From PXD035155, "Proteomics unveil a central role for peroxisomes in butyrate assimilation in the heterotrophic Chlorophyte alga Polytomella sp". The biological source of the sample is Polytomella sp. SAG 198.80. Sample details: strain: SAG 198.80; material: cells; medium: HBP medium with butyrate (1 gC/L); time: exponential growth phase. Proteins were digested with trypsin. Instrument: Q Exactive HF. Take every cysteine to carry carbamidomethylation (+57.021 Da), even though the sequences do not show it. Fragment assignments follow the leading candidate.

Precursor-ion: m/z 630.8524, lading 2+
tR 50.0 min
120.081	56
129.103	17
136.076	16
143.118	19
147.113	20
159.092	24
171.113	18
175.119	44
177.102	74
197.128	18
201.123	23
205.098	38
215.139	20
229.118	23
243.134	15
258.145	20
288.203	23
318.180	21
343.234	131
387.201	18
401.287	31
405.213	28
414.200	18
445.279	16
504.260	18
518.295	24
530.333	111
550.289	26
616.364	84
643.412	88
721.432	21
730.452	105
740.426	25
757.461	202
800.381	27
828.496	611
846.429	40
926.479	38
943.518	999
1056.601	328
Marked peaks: y1 (175.12), y2 (288.20), y3 (401.29), y4 (530.33), y5 (643.41), y6 (757.46), y7 (828.50), y8 (943.52), y9 (1056.60), b2 (205.10), b3 (318.18), y6-NH3 (740.43), y8-NH3 (926.48), a2 (177.10), int. LD-CO (201.12), int. LE-CO (215.14), int. LD (229.12), int. LE (243.13), int. LDAN (414.20), imm(F) (120.08)
Leading candidate: GFLDANLELLR - 99%
Chemical formula: C57H93N15O17 | Theoretical neutral mass: 1259.6874 Da | Explained intensity: 80% | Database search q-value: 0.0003 | Protein: glucose-1-phosphate adenylyltransferase (PPAR00522_LOCUS6179, A0A6U0V060)